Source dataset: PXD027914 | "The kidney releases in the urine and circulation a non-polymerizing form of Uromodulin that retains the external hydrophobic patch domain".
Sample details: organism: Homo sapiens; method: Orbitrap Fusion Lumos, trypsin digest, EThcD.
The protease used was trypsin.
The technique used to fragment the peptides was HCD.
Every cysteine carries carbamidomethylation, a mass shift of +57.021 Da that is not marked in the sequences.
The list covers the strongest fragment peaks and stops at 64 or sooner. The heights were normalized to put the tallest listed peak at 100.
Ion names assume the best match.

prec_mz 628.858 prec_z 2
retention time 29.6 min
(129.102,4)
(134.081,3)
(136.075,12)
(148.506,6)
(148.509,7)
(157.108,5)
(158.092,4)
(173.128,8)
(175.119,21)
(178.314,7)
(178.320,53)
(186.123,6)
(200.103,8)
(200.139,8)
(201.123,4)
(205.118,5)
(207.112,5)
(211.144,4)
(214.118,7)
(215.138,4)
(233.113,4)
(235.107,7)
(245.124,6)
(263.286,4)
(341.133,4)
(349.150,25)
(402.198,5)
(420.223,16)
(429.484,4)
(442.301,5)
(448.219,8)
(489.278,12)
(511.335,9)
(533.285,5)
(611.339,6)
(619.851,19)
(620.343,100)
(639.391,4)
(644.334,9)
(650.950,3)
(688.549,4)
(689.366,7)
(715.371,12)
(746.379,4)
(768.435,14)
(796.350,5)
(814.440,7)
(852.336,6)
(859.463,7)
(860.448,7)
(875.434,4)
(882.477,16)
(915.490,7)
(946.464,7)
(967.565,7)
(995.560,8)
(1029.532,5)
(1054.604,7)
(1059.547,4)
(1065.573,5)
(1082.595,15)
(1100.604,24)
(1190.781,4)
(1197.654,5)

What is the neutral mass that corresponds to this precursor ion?
Neutral mass: 1255.701 Da; formula: (m/z − 1.00728) × 2.

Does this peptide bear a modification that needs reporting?
Nope.

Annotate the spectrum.
157.108 [y1-H2O] | 158.092 [y1-NH3] | 173.128 [internal LS-CO] | 175.119 [y1] | 201.123 [internal LS] | 245.124 [y2-NH3] | 489.278 [y4] | 511.335 [b4] | 533.285 [b9-NH3 2+] | 619.851 [precursor-H2O 2+] | 620.343 [precursor-NH3 2+] | 639.391 [b5] | 746.379 [y6] | 768.435 [b6] | 859.463 [y7] | 882.477 [b7] | 967.565 [a8] | 995.560 [b8] | 1054.604 [a9] | 1065.573 [b9-NH3] | 1082.595 [b9] | 1100.604 [y9]

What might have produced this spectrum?
  RLQIQENLSR - confident

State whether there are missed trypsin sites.
1 (after R1).

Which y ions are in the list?
y1, y4, y6, y7 and y9.

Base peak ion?
m/z: 620.343 | Ion: precursor-NH3 2+ | Description: the whole peptide after loss of ammonia